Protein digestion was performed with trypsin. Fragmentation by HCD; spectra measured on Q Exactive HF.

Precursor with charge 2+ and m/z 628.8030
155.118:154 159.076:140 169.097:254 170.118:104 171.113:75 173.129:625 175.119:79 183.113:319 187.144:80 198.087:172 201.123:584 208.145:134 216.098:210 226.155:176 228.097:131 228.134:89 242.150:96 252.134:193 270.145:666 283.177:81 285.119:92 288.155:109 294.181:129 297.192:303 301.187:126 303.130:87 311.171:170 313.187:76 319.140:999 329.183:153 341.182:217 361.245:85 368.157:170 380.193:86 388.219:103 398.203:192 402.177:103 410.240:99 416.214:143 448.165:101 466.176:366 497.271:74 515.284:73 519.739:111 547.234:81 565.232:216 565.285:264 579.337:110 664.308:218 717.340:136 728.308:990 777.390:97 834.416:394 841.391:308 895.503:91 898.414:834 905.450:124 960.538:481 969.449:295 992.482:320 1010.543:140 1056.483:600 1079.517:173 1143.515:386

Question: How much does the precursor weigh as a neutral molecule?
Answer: 1255.591 Da. Working: subtract the proton mass 1.00728 from the m/z, then multiply by 2.

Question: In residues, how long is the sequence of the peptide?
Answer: The peptide has 11 residues.

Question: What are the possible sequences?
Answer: LSSAGLVYM(+15.99)HY, very high, 99%

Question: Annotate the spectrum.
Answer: 319.140: y2; 466.176: y3; 728.308: y5; 841.391: y6; 898.414: y7; 969.449: y8; 1056.483: y9; 1143.515: y10; 201.123: b2; 288.155: b3; 416.214: b5; 402.177: y3-CH4SO; 448.165: y3-H2O; 664.308: y5-CH4SO; 777.390: y6-CH4SO; 834.416: y7-CH4SO; 905.450: y8-CH4SO; 992.482: y9-CH4SO; 519.739: y9-H2O^2; 1079.517: y10-CH4SO; 183.113: b2-H2O; 270.145: b3-H2O; 341.182: b4-H2O; 398.203: b5-H2O; 173.129: a2; 388.219: a5; 159.076: SA internal; 171.113: GL internal; 198.087: SAG-H2O internal; 216.098: SAG internal; 242.150: AGL internal; 303.130: SSAG internal; 329.183: SAGL internal; 547.234: VYM(+15.99)H internal

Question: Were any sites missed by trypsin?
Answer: Zero.